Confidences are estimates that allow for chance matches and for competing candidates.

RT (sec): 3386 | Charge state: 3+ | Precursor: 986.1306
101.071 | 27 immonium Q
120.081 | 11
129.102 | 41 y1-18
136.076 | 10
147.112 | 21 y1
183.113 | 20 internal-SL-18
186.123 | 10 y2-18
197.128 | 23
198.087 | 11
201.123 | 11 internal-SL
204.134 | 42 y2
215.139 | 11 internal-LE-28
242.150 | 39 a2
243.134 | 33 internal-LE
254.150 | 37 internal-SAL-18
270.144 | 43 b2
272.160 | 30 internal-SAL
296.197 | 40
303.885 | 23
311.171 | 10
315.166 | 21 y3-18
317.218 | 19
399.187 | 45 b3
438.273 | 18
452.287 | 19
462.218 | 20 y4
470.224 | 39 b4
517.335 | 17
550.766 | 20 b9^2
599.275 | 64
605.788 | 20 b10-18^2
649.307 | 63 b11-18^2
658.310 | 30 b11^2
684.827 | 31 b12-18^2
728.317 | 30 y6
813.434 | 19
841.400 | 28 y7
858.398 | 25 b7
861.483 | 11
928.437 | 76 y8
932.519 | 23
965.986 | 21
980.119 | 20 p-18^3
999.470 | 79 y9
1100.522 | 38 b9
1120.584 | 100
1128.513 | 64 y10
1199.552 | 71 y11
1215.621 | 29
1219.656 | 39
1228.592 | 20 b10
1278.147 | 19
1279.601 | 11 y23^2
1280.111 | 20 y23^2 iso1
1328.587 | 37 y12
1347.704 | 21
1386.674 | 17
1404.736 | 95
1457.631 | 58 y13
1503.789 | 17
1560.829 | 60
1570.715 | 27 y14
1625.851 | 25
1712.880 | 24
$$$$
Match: [Formyl]-QLEAEKMELQSALEEAEASLEHEEGK
Match confidence: 0.90
Other candidates: -
Mods: formylation on the N-terminus
Chemical formula: C123H198N32O50S
Calculated monoisotopic mass: 2955.3655 Da
Precursor error: +1.5 ppm
Backbone bonds with an ion: 19 of 25
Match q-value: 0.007
From protein: Myosin-7 (MYH7, P12883)
Neutral mass: 2955.370 Da

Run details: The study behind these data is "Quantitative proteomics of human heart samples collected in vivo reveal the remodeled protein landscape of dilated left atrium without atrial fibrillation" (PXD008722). The material is from Homo sapiens. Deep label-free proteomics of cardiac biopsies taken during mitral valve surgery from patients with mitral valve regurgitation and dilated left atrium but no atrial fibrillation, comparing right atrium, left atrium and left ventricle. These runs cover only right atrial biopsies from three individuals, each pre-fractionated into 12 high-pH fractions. The sample: material: right atrium biopsy; clinical group: mitral valve regurgitation; fraction: 7. For digestion, trypsin was used. Setup: Q Exactive, HCD.